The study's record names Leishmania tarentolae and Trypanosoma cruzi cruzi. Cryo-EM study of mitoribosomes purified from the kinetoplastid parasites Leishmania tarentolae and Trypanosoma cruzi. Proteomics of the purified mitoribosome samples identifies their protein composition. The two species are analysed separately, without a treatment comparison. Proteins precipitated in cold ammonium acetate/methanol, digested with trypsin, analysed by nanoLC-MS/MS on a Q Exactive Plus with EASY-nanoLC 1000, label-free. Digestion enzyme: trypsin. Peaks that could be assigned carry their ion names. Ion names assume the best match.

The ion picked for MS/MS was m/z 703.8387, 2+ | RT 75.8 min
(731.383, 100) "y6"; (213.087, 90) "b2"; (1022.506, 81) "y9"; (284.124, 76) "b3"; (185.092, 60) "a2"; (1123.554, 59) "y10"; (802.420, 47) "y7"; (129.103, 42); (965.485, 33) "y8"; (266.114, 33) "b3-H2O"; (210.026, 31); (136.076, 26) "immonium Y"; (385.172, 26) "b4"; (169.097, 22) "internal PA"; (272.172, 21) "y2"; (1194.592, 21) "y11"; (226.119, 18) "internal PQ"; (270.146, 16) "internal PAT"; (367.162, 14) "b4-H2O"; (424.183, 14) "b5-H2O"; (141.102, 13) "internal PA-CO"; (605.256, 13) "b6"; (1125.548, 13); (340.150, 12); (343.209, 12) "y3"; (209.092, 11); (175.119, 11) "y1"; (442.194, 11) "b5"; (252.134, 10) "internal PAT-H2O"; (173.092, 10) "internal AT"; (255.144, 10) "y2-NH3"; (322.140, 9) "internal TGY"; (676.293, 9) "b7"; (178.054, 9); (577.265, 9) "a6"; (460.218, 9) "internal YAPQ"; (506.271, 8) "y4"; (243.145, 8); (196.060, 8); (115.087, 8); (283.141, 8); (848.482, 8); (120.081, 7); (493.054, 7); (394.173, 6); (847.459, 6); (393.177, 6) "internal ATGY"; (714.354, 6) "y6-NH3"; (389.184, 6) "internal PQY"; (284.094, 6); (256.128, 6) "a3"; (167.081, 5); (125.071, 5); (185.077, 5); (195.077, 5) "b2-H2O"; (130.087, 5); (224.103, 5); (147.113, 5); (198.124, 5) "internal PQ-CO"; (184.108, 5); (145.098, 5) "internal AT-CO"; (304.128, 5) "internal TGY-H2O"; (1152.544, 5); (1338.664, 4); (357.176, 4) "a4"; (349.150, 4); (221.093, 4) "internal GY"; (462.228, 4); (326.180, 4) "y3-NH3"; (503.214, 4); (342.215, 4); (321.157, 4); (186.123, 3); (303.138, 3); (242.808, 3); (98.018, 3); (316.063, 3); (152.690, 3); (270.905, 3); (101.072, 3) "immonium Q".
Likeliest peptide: DPATGYAPQYAPR - 0.99
Modified residues: none; Theoretical neutral mass: 1405.6626 Da; Precursor error: +0.2 ppm; Bond coverage: 10 of 12; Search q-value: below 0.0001; Protein: Uncharacterized protein (LtaPh_2719700, A0A640KKQ5); Position in protein: 131-143; Organism: Leishmania tarentolae; Observed mass: 1405.663 Da; Stretches of unproven order: D1-P2, P8-Q9